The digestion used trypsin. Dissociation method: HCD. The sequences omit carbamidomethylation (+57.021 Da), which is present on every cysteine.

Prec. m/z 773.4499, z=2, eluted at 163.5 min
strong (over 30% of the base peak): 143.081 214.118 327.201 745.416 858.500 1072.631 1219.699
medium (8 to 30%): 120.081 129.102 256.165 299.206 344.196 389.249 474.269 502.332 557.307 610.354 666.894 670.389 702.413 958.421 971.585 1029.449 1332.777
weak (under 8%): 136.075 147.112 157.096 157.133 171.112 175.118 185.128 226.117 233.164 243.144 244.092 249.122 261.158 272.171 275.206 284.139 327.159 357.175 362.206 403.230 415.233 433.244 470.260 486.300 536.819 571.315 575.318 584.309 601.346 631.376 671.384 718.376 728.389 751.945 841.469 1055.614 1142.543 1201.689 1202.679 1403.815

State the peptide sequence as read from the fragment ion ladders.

The precursor at m/z 773.4499 with charge 2+ has a neutral mass of 1544.885 Da.

y ions read from the C-terminal end; the starting point is water plus a proton (19.018):
y1 147.112: +128.094 = K
y2 275.206: +128.094 = K
y3 389.249: +114.043 = N
y4 502.332: +113.083 = L/I
y5 631.376: +129.044 = E
y6 745.416: +114.040 = N
y7 858.500: +113.084 = L/I
y8 971.585: +113.085 = L/I
y9 1072.631: +101.046 = T
y10 1219.699: +147.068 = F
y11 1332.777: +113.078 = L/I
y12 1403.815: +71.038 = A
From the final y ion to the full peptide (MH+): 142.08 = perhaps A + A

The b-ion series, read from the N-terminus, with a start of 1.007 (one proton):
b(n) 143.081: +142.074 = perhaps A + A
b(n) 214.118: +71.037 = A
b(n) 327.201: +113.083 = L/I
b(n) 474.269: +147.068 = F
b(n) 575.318: +101.049 = T

These singly charged ions give only part of the sequence: [142.074]ALFTLLNELNKK. L is written for L/I.

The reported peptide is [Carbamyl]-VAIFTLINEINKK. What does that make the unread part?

142.074 Da is [Carbamyl]-V, whose residues add up to 142.074.
Peptide mass: 1544.893 Da (calculated).

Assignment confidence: very strong, 99%
Peaks accounted for:
b2	214.118
y10	1219.699
b3	327.201
y9	1072.631
y7	858.500
b1	143.081
y6	745.416
y8	971.585
a3	299.206
y10++	610.354
y3	389.249
b5-H2O	557.307
y11++	666.894
b4	474.269
y12++	702.413
b6-H2O	670.389
F immonium	120.081
y4	502.332
y11	1332.777
internal IFT-H2O	344.196
y1-H2O	129.102
y5	631.376
y10-NH3	1202.679
b5	575.318
internal INE	357.175
y2	275.206
y9++	536.819
internal IFT	362.206
y10-H2O	1201.689
y1	147.112
internal IF-CO	233.164
y8++	486.300
y6-NH3	728.389
y9-NH3	1055.614
internal NK	243.144
internal AI-CO	157.133
internal FT	249.122
y12	1403.815
y10-H2O++	601.346
internal AI	185.128
y7-NH3	841.469
internal NE	244.092
internal IF	261.158
internal LINE	470.260
internal AIFT	433.244